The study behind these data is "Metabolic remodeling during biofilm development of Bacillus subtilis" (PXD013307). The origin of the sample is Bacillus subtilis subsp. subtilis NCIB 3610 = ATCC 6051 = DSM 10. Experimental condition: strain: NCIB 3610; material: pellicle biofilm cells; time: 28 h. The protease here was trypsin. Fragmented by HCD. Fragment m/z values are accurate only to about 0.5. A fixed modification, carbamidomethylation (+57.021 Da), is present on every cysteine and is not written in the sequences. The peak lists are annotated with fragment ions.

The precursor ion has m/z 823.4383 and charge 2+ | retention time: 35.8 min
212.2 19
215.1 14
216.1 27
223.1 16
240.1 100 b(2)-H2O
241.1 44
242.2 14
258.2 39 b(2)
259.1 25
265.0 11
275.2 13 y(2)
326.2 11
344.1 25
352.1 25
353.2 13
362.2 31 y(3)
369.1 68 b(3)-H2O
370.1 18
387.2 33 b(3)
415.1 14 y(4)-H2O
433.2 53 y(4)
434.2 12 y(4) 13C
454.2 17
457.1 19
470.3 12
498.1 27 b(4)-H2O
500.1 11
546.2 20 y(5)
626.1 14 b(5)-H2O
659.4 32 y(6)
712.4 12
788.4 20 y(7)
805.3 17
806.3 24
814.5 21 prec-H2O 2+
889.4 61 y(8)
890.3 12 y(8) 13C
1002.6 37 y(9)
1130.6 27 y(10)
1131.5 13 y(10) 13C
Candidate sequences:
1) EQEEQLTELIASKK - 99%
Elemental formula: C70H120N18O27 | Monoisotopic mass: 1644.8570 Da | Mass error: +3.0 ppm | Bonds covered: 11 of 13 | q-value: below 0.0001 | Protein match: Septum site-determining protein MinC (minC, Q01463) | Location: 66-79 | Organism: Bacillus subtilis | Order not fixed by the main ion series: E1-Q2